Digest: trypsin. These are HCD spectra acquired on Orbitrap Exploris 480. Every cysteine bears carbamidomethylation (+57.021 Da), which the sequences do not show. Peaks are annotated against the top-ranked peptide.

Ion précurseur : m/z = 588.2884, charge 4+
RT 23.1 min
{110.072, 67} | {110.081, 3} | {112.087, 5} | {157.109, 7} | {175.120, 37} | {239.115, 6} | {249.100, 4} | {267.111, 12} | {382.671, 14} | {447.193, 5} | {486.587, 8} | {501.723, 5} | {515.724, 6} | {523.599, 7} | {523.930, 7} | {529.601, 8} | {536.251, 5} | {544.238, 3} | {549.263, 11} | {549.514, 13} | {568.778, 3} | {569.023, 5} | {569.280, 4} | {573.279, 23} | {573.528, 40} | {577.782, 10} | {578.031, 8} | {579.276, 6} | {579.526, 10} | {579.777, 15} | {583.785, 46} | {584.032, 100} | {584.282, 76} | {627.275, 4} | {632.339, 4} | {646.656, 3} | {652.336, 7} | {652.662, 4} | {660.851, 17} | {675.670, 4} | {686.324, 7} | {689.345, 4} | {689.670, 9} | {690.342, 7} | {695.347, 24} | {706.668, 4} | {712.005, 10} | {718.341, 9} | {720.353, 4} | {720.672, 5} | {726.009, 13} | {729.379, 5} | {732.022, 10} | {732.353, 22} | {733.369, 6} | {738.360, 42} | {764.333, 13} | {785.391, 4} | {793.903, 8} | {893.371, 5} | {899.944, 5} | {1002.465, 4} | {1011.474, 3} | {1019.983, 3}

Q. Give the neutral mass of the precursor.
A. Neutral mass = 4 × (m/z − 1.00728) = 2349.124 Da.

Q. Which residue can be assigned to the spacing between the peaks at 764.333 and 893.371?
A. Delta = 129.038; match: glutamate (E) (residue mass 129.043).

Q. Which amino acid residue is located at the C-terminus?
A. Arginine [R].

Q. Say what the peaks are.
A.
- 175.120: y1
- 632.339: y9^2
- 660.851: y10^2
- 729.379: y11^2
- 486.587: y11^3
- 793.903: y12^2
- 529.601: y12^3
- 899.944: y14^2
- 652.336: y15^3
- 695.347: y16^3
- 738.360: y17^3
- 267.111: b2
- 764.333: b6
- 382.671: b6^2
- 893.371: b7
- 447.193: b7^2
- 515.724: b8^2
- 544.238: b9^2
- 536.251: b13^3
- 726.009: b17^3
- 157.109: y1-H2O
- 785.391: y12-NH3^2
- 249.100: b2-H2O
- 239.115: a2
- 583.785: prec-H2O^4
- 584.032: prec-NH3^4
- 110.072: immonium H
- 112.087: immonium R-NH3
- 584.282: prec-NH3^4 iso1

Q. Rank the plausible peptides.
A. HEERPDEHGYISREFHRR - confident, 99%

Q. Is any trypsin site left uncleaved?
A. 2 (after R13 and R17).